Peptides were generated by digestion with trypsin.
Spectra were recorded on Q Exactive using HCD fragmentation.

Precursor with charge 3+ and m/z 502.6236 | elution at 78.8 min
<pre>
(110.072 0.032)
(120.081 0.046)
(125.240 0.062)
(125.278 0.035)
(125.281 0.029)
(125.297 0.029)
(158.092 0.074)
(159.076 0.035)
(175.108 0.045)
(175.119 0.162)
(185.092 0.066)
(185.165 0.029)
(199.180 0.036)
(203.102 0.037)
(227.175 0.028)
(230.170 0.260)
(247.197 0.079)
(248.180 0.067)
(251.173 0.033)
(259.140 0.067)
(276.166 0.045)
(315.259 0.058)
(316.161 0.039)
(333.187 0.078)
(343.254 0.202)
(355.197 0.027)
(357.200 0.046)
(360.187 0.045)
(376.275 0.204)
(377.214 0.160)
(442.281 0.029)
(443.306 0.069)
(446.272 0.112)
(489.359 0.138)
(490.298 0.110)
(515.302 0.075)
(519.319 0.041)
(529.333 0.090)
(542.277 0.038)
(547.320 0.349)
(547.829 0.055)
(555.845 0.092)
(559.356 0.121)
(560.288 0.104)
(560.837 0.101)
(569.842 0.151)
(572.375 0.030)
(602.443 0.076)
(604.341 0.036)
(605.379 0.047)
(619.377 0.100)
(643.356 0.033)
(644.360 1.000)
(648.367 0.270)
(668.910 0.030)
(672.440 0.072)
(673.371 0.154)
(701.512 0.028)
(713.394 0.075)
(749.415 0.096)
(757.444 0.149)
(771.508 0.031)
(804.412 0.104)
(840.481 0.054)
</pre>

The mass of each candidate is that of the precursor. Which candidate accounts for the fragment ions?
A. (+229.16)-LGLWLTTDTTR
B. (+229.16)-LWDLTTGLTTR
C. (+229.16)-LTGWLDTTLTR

(B)

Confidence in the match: 99%
Fragment ions:
b3: 644.360
y5: 547.320
y6: 648.367
tag ion: 230.170
b1: 343.254
y1: 175.119
y3: 377.214
b4: 757.444
y4: 490.298
y7: 749.415
b2: 529.333
y1-NH3: 158.092
y2-NH3: 259.140
int(TT-H2O): 185.092
a1: 315.259
b5-H2O: 840.481
int(TT-CO): 175.108
y3-NH3: 360.187
y2: 276.166
int(TT): 203.102
int(TG): 159.076
Probably co-isolated: (+229.16)-LRPSISPGTVVILLTGR [z=4] - y3 333.187, y4 446.272, y5 559.356, y6 672.440, y7 771.508